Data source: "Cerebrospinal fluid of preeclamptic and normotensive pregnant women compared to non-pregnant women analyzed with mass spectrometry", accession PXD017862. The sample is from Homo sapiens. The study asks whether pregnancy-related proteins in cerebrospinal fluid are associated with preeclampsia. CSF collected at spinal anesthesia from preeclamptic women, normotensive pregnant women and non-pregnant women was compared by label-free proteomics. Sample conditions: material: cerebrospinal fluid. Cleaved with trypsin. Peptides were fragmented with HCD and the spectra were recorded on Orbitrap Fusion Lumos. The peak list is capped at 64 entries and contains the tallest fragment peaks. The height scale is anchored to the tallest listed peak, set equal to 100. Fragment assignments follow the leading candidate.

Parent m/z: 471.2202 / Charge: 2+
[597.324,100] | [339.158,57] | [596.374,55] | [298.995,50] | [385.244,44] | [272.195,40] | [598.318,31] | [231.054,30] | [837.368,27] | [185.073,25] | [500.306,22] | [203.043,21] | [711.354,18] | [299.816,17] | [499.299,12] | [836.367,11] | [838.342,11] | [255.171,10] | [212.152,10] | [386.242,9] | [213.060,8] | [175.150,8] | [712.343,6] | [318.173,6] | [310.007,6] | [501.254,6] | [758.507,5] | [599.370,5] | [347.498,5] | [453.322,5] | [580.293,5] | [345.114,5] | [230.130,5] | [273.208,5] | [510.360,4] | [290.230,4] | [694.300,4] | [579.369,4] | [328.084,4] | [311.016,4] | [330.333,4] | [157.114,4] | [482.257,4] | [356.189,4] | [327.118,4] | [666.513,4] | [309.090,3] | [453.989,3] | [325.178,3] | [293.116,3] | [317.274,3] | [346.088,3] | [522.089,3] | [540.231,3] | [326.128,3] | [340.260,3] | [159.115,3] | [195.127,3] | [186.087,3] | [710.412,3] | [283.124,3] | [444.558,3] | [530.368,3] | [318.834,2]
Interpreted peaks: no assignments
Sequence: no peptide assigned